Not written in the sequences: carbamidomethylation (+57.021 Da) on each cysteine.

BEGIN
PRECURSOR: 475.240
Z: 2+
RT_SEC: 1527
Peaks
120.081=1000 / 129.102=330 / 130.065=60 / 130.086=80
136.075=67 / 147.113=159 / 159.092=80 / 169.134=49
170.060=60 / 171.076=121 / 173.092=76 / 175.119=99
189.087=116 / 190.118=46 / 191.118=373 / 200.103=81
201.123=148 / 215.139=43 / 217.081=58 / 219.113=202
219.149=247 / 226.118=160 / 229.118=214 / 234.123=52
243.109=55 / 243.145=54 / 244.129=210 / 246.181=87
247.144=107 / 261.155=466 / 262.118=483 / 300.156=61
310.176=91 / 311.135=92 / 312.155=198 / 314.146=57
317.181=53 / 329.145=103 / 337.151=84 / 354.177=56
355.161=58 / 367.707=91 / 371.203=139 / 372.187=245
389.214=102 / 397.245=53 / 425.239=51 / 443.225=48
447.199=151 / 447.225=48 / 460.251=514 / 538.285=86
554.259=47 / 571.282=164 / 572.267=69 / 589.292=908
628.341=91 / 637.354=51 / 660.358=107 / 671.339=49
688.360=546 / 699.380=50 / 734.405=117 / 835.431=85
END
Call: [Carbamyl]-AFVEAQNK 99%
Modified residues: carbamylation on the N-terminus | Formula: C41H64N12O14 | Calculated mass: 948.4665 Da | Species: Homo sapiens | Order taken from the database: none
Peak assignments: immonium F 120.081 | y5 589.292 | y6 688.360 | y4 460.251 | b2 262.118 | y2 261.155 | y1-H2O 129.102 | int. FV-CO 219.149 | y3-NH3 372.187 | int. VE 229.118 | y2-NH3 244.129 | y5-H2O 571.282 | y1 147.113 | int. VE-CO 201.123 | y3-H2O 371.203 | int. FV 247.144 | int. EAQ 329.145 | y3 389.214 | int. EAQ-H2O 311.135 | y7 835.431 | int. AQ 200.103 | y1-NH3 130.086 | y5-NH3 572.267 | int. VEA 300.156 | int. AQN 314.146 | int. QN 243.109 | y2-H2O 243.145 | a2 234.123 | y6-NH3 671.339 | int. FVEA 447.225 | y4-NH3 443.225

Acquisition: Derived from Homo sapiens. The sample: clinical group: histologically normal; time: adult; material: monocytes; extract: basic reversed-phase peptide fractionation; method: basic reversed-phase fractionation, LTQ Orbitrap Elite; fraction: 27. The proteins had been digested by trypsin. For these spectra the fragmentation method was HCD.